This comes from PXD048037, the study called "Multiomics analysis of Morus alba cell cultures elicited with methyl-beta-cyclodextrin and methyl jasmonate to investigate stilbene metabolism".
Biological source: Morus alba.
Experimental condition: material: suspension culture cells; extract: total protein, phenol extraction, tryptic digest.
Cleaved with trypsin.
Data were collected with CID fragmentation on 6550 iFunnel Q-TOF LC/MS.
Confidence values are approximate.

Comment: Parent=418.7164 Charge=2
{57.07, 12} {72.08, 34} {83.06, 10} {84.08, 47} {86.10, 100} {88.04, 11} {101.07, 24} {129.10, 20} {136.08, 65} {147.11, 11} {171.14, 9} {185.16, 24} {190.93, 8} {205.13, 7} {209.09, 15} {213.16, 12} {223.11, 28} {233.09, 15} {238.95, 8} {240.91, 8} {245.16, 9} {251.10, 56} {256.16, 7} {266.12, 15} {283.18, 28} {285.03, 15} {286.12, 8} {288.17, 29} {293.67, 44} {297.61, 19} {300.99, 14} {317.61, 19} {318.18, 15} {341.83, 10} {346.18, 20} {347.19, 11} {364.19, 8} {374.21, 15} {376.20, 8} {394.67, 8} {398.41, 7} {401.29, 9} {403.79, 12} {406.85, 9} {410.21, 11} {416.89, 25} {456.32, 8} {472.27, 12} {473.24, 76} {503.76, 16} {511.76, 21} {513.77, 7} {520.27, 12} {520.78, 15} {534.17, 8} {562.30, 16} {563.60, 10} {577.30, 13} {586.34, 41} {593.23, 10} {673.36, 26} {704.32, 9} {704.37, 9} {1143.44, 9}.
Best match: YSLPNSR - 90%
Modified residues: none | Formula: C36H57N11O12 | Calculated mass: 835.4188 Da | Error: -0.7 ppm | Explained intensity: 41% | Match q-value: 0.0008 | From protein: ATP-dependent Clp protease proteolytic subunit (L484_009738, W9QCW7) | Residues: 208-214 | Residues whose order the peaks leave open: N5-R7
Peak assignments:
immonium L/I 86.10
immonium Y 136.08
a2 223.11
b2-H2O 233.09
b2 251.10
y5^2 293.67
b3-H2O 346.18
b3 364.19
y3 376.20
parent-NH3^2 410.21
y4 473.24
y5 586.34
y6 673.36